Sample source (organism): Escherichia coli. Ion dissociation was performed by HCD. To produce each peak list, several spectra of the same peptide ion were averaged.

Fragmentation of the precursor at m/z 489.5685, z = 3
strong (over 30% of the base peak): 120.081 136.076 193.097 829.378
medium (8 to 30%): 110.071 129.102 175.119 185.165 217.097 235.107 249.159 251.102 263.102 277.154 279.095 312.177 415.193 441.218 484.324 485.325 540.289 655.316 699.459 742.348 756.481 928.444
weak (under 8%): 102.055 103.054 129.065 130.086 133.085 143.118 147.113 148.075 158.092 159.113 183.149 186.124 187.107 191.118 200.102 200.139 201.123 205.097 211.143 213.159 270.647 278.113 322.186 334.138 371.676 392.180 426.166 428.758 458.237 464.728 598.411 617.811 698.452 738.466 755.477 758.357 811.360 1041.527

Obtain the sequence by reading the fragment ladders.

The neutral mass is 1465.684 Da for the 3+ precursor at m/z 489.5685.

From a start of water plus a proton (19.018), the y ions read from the C-terminal end:
y1 175.119: +156.101 = R
y2 312.177: +137.058 = H
y3 441.218: +129.041 = E
y4 540.289: +99.071 = V
y5 655.316: +115.027 = D
y6 742.348: +87.032 = S
y7 829.378: +87.030 = S
y8 928.444: +99.066 = V
y9 1041.527: +113.083 = L/I
Taking the last y ion from MH+ leaves 425.16 = a stretch that the mass alone does not identify

Here is the b series, read from the N-terminus and starting from a proton (1.007):
b2 263.102: +262.095 = maybe D + F, or M + M; order not shown
b3 426.166: +163.064 = Y

That gives <262.095>YLVSSDVEHR; these steps do not settle the rest. Mass does not tell L from I, so L stands for either.

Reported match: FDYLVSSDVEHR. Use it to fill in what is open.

- FD: calculated 262.095, observed 262.095
Total: 1465.684 Da calculated, 1465.684 Da from the precursor.

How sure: very strong
Matched peaks: imm. E 102.06, imm. H 110.07, imm. F 120.08, imm. Y 136.08, y1-NH3 158.09, int(VS-CO) 159.11, y1 175.12, int(LV-CO) 185.17, int(VS) 187.11, int(LV) 213.16, a2 235.11, int(YL-CO) 249.16, int(DY-CO) 251.10, b2 263.10, y4 2+ 270.65, int(YL) 277.15, int(DY) 279.10, y2 312.18, y6 2+ 371.68, int(DYL) 392.18, y7 2+ 415.19, b3 426.17, y3 441.22, y8 2+ 464.73, y4 540.29, y5 655.32, y6 742.35, y7-H2O 811.36, y7 829.38, y8 928.44, y9 1041.53